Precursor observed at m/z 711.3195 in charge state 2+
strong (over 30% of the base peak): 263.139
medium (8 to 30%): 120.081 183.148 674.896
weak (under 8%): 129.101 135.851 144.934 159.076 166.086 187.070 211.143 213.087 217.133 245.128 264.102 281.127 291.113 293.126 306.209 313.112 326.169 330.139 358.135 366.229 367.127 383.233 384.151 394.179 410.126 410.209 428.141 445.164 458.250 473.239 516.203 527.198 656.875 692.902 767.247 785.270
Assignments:
166.086 → y_1 +F
263.139 → y_2 +P
410.209 → y_3 +F
187.070 → b_2 +DA
358.135 → b_4 +GN
445.164 → b_5 +S
516.203 → b_6 +A
245.128 → y_2-H2O
428.141 → b_5-NH3
785.270 → b_9-NH3
159.076 → a_2
330.139 → a_4
183.148 → internal PL-CO
211.143 → internal PL
213.087 → internal DP
326.169 → internal DPL
384.151 → internal GNDP
473.239 → internal DPLF
120.081 → immonium F
Call: DAGNSAGNDPLFPF (confidence 0.99)
Modifications: none
Chemical formula: C63H88N16O22
Calculated monoisotopic mass: 1420.6259 Da
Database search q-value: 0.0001
Measured neutral mass: 1420.624 Da
Peptide ends: one end was not made by the enzyme

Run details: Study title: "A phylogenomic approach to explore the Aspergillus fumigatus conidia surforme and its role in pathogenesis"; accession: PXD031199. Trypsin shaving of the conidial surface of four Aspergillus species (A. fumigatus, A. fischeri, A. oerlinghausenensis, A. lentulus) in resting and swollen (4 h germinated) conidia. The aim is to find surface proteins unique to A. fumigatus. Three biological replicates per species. Recorded for this sample: material: conidial surface peptides (trypsin shaving); medium: potato dextrose agar. Protein digestion was performed with trypsin. Measurements were performed with Q Exactive HF as the instrument.